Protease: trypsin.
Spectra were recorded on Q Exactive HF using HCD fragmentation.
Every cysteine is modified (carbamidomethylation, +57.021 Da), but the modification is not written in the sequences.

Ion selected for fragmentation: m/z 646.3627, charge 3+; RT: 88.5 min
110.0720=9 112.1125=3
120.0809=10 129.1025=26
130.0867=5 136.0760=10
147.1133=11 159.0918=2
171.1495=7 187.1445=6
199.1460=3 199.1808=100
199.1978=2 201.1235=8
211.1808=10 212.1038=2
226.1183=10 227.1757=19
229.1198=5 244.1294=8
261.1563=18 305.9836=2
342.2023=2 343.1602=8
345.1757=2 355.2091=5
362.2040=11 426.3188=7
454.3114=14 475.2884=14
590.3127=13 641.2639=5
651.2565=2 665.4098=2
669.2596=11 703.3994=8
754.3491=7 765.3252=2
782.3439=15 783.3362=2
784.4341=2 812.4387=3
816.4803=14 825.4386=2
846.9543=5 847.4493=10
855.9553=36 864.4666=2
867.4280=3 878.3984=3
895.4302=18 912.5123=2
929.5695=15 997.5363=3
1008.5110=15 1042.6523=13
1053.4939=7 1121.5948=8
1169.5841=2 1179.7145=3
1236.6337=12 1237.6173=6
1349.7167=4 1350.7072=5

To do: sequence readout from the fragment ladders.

Neutral mass 1936.066 Da (precursor m/z 646.3627, 3+).

y ladder from the C-terminus, baseline water + proton = 19.018:
y1 147.1133: +128.0955 = K
y2 261.1563: +114.0430 = N
y3 362.2040: +101.0477 = T
y4 475.2884: +113.0844 = L/I
y5 590.3127: +115.0243 = D
y6 703.3994: +113.0867 = L/I
y7 816.4803: +113.0809 = L/I
y8 929.5695: +113.0892 = L/I
y9 1042.6523: +113.0828 = L/I
y10 1179.7145: +137.0622 = H
MH+ - last y ion: 757.36 = residues left unassigned

Beginning at a proton (1.007), read the b ions from the N-terminus:
b2 227.1757: +226.1684 = maybe L/I + L/I
b ion 895.4302: +668.2545 = residues left unassigned
b ion 1008.5110: +113.0808 = L/I
b ion 1121.5948: +113.0838 = L/I

From b 227.1757, y 1179.7145 and the neutral mass: 531.19 = residues left unassigned

Combined: <226.1684><531.19>HLLLLDLTNK. These steps give only the mass of each gap. Each L may be isoleucine.

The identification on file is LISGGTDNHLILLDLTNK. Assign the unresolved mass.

- LI: calculated 226.168, observed 226.1684
- SGGTDN: calculated 531.193, observed 531.19
Whole peptide: calculated 1936.063 Da, measured 1936.066.

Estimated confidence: 99%
Fragment annotation: {"110.07": "Imm-H", "129.10": "y1-H2O", "130.09": "y1-NH3", "147.11": "y1", "199.18": "a2", "201.12": "internal IS", "227.18": "b2", "229.12": "internal LD", "244.13": "y2-NH3", "261.16": "y2", "342.20": "internal LLD", "345.18": "y3-NH3", "362.20": "y3", "475.29": "y4", "590.31": "y5", "703.40": "y6", "812.44": "y15^2", "816.48": "y7", "846.95": "y16-H2O^2", "847.45": "y16-NH3^2", "855.96": "y16^2", "867.43": "a9", "878.40": "b9-NH3", "895.43": "b9", "929.57": "y8", "1008.51": "b10", "1042.65": "y9", "1121.59": "b11", "1179.71": "y10"}